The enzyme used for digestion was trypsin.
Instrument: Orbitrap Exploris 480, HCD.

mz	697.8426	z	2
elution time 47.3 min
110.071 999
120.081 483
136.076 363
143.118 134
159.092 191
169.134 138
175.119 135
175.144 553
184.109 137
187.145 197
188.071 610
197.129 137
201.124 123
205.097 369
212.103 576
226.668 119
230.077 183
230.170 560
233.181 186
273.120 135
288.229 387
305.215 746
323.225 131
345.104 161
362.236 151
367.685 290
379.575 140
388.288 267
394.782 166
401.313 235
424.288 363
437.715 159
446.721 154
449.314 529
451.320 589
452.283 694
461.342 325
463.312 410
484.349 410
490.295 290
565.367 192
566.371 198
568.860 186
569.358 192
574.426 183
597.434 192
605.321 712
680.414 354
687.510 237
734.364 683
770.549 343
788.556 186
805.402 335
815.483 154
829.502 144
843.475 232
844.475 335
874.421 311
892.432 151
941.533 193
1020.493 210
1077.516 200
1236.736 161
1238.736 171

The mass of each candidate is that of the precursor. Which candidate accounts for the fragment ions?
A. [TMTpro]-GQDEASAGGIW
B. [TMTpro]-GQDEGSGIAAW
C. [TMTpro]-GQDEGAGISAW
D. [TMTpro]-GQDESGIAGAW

A, which is [TMTpro]-GQDEASAGGIW. Number of matched b and y ions: 9 for A, 5 for B, 5 for C and 5 for D.

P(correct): 99%
Fragment annotation:
| m/z | ion |
|---|---|
| 205.097 | y1 |
| 362.236 | b1 |
| 490.295 | b2 |
| 605.321 | b3 |
| 734.364 | b4 |
| 805.402 | b5 |
| 892.432 | b6 |
| 1020.493 | b8 |
| 1077.516 | b9 |
| 874.421 | b6-H2O |
| 159.092 | immonium W |
| 305.215 | intact tag |